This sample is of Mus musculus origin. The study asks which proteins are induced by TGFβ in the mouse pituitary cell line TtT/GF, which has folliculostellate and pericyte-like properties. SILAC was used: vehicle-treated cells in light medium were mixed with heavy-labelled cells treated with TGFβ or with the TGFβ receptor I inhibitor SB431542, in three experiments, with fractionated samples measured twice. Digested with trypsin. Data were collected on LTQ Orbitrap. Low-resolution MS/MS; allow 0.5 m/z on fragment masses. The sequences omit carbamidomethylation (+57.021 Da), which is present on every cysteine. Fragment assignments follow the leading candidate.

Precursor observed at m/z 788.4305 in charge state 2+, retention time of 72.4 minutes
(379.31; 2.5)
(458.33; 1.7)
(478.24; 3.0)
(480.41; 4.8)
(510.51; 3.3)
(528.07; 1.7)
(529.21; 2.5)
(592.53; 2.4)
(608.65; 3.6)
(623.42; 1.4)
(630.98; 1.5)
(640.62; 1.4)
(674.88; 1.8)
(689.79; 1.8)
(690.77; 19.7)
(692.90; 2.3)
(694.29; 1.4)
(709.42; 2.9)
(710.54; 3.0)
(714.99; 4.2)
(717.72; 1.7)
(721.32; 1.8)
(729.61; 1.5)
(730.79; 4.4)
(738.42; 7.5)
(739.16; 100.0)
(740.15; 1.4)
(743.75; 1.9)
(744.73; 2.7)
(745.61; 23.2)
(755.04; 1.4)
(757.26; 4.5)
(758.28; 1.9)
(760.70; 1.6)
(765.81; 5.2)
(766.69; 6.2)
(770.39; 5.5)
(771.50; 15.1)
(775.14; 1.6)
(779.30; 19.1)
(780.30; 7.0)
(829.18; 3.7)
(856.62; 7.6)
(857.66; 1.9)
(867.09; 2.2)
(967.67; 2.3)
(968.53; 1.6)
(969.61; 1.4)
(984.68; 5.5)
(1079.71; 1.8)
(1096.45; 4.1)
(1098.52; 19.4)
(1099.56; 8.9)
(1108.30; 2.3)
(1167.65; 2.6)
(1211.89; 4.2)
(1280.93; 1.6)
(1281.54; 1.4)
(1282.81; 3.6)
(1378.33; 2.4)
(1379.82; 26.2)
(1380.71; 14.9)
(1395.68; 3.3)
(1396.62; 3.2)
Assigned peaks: 480.41 -> y4, 709.42 -> y6 +TQ, 856.62 -> y7 +F, 984.68 -> y8 +Q, 1098.52 -> y9 +N, 1211.89 -> y10 +I, 1282.81 -> y11 +A, 1379.82 -> y12 +P, 690.77 -> y12²⁺, 739.16 -> y13²⁺ +P, 592.53 -> b6, 1167.65 -> b11, 967.67 -> y8-NH3, 779.30 -> parent-H2O²⁺, 857.66 -> y7 iso1, 968.53 -> y8-NH3 iso1, 1099.56 -> y9 iso1, 1380.71 -> y12 iso1
Sequence: VPPAINQFTQALDR[Label:13C(6)]
Certainty: 0.99
Mods: a heavy SILAC label on R14; Elemental formula: C64[13C]6H112N20O21; Error: -3.0 ppm; Bond coverage: 10 of 13; Precursor neutral mass: 1574.846 Da; Stretches of unproven order: T9-Q10, L12-R14